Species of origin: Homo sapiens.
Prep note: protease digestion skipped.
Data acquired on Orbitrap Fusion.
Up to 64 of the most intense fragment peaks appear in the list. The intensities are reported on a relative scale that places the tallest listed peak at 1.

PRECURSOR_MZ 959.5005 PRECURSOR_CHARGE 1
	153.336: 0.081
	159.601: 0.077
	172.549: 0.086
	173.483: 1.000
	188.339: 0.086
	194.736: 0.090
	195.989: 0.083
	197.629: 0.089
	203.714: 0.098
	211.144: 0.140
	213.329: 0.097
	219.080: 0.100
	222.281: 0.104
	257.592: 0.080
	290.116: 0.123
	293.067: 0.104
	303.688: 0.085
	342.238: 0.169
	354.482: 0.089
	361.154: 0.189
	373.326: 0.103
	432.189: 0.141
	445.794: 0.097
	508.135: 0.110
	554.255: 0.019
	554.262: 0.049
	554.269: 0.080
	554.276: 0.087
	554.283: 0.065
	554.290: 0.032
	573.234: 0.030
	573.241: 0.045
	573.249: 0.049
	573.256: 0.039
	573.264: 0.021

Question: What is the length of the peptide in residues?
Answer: Length: 9 residues.

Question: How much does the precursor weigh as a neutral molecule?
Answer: 958.493 Da, found by subtracting 1.00728 from the m/z and multiplying the difference by 1.

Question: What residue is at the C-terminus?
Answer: Leucine or isoleucine, i.e. L/I.

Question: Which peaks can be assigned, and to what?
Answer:
y(3) +PLL	342.238
b(2) +AM[Oxidation]	219.080
b(3) +A	290.116
b(4) +A	361.154
b(5) +A	432.189
b(6)-64	554.269

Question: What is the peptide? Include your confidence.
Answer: AM[Oxidation]AAAWPLL
Assignment confidence: 0.99

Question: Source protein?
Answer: Poliovirus receptor (PVR, P15151), residues 4 to 12.

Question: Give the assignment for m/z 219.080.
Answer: Ion: b(2). m/z: 219.080. Corresponds to the first 2 residues (AM), charge 1+.